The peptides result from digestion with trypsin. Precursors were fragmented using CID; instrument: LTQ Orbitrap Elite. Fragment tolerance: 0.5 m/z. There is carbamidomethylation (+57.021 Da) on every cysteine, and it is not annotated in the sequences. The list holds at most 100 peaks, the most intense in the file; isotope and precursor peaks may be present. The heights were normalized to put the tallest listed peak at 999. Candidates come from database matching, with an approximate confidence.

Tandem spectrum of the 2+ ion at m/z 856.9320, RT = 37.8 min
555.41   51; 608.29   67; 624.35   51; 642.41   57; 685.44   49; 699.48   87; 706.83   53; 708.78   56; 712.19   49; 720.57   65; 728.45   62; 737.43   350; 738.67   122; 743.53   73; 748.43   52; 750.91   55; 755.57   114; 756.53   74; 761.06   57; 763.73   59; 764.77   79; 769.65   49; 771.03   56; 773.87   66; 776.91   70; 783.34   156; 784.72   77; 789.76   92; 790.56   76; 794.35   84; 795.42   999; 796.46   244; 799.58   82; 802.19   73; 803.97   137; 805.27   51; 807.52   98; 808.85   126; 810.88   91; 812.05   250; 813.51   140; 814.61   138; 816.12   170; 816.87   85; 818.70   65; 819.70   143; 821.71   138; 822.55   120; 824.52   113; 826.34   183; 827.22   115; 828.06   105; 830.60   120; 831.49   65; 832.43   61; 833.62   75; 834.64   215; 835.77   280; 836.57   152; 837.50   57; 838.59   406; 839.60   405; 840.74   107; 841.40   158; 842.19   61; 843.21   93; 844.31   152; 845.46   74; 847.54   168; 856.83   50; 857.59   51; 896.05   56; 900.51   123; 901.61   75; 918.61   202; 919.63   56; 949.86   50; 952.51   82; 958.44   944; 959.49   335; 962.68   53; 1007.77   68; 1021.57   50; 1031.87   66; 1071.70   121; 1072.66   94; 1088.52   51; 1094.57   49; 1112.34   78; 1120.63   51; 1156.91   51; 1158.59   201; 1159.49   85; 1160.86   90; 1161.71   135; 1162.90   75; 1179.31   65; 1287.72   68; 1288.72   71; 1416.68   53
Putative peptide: ALIQESIYPQFM[Oxidation]EK, probability 0.99
Modifications: oxidation on M12
Elemental formula: C78H121N17O24S
Error: +0.2 ppm
Share of listed intensity explained: 34%
Cleavages seen: 6 of 13
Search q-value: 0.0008
Measured neutral mass: 1711.849 Da
Residues the ladder does not order: L2-Q4, P9-K14
Marked peaks: {"555.41": "b5", "624.35": "b6-H2O", "642.41": "b6", "737.43": "b7-H2O", "755.57": "b7", "795.42": "y6", "796.46": "y6 M+1", "821.71": "y13(2+)", "900.51": "b8-H2O", "918.61": "b8", "919.63": "b8 M+1", "958.44": "y7", "959.49": "y7 M+1", "1071.70": "y8", "1072.66": "y8 M+1", "1158.59": "y9", "1159.49": "y9 M+1", "1287.72": "y10"}